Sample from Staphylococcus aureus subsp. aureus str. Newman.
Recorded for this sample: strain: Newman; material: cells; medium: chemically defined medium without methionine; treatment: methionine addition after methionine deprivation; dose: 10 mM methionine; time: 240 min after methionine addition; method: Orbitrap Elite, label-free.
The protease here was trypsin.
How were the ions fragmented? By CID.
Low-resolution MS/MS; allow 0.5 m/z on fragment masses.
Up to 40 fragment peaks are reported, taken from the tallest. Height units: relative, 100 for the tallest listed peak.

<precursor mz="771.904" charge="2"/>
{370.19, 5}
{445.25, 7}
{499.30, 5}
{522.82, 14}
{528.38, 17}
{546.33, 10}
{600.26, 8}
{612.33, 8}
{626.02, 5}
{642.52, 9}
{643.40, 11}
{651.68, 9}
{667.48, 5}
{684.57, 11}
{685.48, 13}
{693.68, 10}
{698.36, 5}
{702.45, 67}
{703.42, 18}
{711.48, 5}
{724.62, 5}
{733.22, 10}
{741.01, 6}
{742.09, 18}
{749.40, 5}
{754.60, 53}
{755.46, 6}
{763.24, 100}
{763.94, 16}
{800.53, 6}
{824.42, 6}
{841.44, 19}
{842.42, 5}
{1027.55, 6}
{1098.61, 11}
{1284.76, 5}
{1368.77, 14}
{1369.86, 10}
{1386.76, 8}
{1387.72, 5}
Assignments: b(3) at 370.19; y(3) at 445.25; b(4) at 499.30; y(8)²⁺ at 522.82; b(5) at 612.33; y(10)-H2O²⁺ at 642.52; y(10)²⁺ at 651.68; a(6) at 698.36; y(5) at 702.45; y(5)+i at 703.42; p-H2O²⁺ at 763.24; y(6)-NH3 at 800.53; b(7)-NH3 at 824.42; b(7) at 841.44; b(7)+i at 842.42; y(8)-NH3 at 1027.55; b(9) at 1098.61; y(10)-NH3 at 1284.76; b(11) at 1368.77; b(11)+i at 1369.86
Hits:
#1 LQQELNDKENRR (confident, 99%)
Calculated mass: 1541.7910 Da | Bonds covered: 7 of 11 | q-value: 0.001 | Precursor neutral mass: 1541.793 Da